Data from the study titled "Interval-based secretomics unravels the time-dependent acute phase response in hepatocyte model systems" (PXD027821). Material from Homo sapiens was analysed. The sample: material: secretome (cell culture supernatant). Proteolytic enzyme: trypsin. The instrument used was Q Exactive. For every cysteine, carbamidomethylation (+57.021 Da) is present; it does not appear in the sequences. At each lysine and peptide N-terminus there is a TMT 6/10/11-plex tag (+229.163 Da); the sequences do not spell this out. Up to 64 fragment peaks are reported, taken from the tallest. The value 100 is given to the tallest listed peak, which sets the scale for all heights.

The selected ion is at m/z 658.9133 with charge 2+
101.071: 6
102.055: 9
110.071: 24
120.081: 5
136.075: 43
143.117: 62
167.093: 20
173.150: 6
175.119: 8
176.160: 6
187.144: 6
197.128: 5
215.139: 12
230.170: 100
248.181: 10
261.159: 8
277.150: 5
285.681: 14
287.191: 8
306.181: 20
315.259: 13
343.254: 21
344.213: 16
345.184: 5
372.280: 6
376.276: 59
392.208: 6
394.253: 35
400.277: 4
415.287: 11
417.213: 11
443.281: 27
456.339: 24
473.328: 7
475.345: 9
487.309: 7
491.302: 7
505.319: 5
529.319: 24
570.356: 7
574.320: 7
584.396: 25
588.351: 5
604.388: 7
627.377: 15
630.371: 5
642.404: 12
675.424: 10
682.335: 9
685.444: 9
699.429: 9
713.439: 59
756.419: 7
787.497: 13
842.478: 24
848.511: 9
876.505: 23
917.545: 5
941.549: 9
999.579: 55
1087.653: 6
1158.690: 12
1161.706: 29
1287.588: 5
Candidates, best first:
1. GLELAEVK - almost certain, 99%
Chemical formula: C54[13C]8H107N11[15N]2O17 | Theoretical neutral mass: 1315.8117 Da | Intensity explained: 34% | Backbone bonds with an ion: 7 of 7 | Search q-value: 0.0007 | Observed mass: 1315.812 Da | Residues whose order the peaks leave open: none
Matched peaks:
101.071: 6 = unknown
102.055: 9 = imm E
110.071: 24 = unknown
120.081: 5 = unknown
136.075: 43 = unknown
143.117: 62 = unknown
167.093: 20 = unknown
173.150: 6 = unknown
175.119: 8 = unknown
176.160: 6 = unknown
187.144: 6 = unknown
197.128: 5 = unknown
215.139: 12 = unknown
230.170: 100 = intact tag
248.181: 10 = unknown
261.159: 8 = unknown
277.150: 5 = unknown
285.681: 14 = unknown
287.191: 8 = b1
306.181: 20 = unknown
315.259: 13 = unknown
343.254: 21 = unknown
344.213: 16 = unknown
345.184: 5 = unknown
372.280: 6 = a2
376.276: 59 = y1
392.208: 6 = unknown
394.253: 35 = unknown
400.277: 4 = b2
415.287: 11 = unknown
417.213: 11 = unknown
443.281: 27 = unknown
456.339: 24 = unknown
473.328: 7 = unknown
475.345: 9 = y2
487.309: 7 = unknown
491.302: 7 = unknown
505.319: 5 = unknown
529.319: 24 = b3
570.356: 7 = unknown
574.320: 7 = unknown
584.396: 25 = unknown
588.351: 5 = unknown
604.388: 7 = y3
627.377: 15 = unknown
630.371: 5 = unknown
642.404: 12 = b4
675.424: 10 = y4
682.335: 9 = unknown
685.444: 9 = a5
699.429: 9 = unknown
713.439: 59 = b5
756.419: 7 = unknown
787.497: 13 = unknown
842.478: 24 = b6
848.511: 9 = unknown
876.505: 23 = unknown
917.545: 5 = y6
941.549: 9 = b7
999.579: 55 = unknown
1087.653: 6 = unknown
1158.690: 12 = unknown
1161.706: 29 = unknown
1287.588: 5 = unknown